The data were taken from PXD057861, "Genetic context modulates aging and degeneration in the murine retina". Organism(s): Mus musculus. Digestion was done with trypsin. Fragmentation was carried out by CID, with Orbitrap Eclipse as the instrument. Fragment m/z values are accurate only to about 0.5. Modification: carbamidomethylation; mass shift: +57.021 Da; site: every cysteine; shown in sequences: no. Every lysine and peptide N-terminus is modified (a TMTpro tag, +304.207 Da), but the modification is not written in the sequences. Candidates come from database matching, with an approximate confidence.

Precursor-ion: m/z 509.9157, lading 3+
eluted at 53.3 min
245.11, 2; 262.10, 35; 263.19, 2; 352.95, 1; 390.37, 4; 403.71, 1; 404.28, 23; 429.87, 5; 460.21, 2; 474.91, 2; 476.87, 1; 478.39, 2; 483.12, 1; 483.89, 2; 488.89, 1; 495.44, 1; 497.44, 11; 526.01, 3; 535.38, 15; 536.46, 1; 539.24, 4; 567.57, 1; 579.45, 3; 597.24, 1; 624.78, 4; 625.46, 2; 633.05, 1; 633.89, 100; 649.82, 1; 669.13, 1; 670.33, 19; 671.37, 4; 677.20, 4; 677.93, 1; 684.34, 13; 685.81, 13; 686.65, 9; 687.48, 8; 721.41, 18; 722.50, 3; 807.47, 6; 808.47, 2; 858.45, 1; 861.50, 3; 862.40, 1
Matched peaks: 262.10 y2, 404.28 b4(2+), 429.87 y7(2+), 460.21 y4-18, 497.44 b5(2+), 526.01 b6(2+), 535.38 y5, 536.46 y5 M+1, 539.24 b2, 624.78 b8-18(2+), 633.89 b8(2+), 670.33 b3, 671.37 b3 M+1, 677.20 b9(2+), 721.41 y6, 722.50 y6 M+1, 807.47 b4, 808.47 b4 M+1
Best hit: YAMHWGTDSR
Confidence: 0.99
Modified residues: only the fixed ones; Monoisotopic mass: 1526.7261 Da; Mass error: -0.5 ppm; Explained intensity: 76%; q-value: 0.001; Precursor neutral mass: 1526.725 Da; Cleavage: one end was not made by the enzyme; Order taken from the database: Y1-A2, T7-D8